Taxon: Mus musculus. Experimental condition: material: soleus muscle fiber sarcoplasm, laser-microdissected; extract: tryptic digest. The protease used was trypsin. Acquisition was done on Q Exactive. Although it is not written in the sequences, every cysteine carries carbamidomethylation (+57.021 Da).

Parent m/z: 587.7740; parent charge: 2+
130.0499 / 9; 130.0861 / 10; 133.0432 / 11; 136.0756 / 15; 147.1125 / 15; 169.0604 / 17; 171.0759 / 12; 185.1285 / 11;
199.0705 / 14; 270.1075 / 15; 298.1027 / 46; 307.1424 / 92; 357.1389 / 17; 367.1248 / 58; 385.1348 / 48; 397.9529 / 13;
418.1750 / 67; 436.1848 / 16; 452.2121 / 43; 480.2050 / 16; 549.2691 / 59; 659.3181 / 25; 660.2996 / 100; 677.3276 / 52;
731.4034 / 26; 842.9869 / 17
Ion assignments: {"147.1125": "y1", "307.1424": "y2", "436.1848": "y3", "549.2691": "y4", "677.3276": "y5", "169.0604": "b2", "298.1027": "b3", "385.1348": "b4", "130.0861": "y1-NH3", "418.1750": "y3-H2O", "659.3181": "y5-H2O", "660.2996": "y5-NH3", "367.1248": "b4-H2O", "480.2050": "b5-H2O", "270.1075": "a3", "357.1389": "a4", "133.0432": "immonium C(cam)"}
Sequence: [-17.0265]-QGESIQLECK [99%]
Modified residues: cyclisation to pyroglutamate on the N-terminus
Calculated monoisotopic mass: 1173.5336 Da
Precursor error: -0.1 ppm
Explained intensity: 81%
Bond coverage: 8 of 9
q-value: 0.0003
Precursor neutral mass: 1173.533 Da
Order not fixed by the main ion series: Q1-G2